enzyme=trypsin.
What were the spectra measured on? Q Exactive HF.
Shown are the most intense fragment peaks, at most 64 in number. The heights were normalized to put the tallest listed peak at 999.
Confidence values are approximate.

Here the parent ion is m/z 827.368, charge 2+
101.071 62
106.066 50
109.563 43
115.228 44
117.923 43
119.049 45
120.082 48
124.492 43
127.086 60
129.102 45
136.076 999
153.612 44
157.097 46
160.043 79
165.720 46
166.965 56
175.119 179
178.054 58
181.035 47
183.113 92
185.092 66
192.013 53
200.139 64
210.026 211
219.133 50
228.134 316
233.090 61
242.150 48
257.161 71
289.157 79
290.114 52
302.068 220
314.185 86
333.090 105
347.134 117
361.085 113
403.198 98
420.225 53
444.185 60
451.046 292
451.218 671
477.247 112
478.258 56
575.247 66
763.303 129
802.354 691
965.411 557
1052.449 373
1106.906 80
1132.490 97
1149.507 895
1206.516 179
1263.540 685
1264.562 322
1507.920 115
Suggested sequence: GGLYGGPSYCGAPTSQ[-17.0265]R
Estimated probability: 0.35
Peak labels: {"y1": 175.12, "y8": 802.35, "y9": 965.41, "y10": 1052.45, "y11": 1149.51, "y11^2": 575.25, "y12": 1206.52, "y13": 1263.54, "b3": 228.13, "y11-17": 1132.49, "a3": 200.14, "int PS-28": 157.10, "int PS": 185.09, "Imm-Y": 136.08}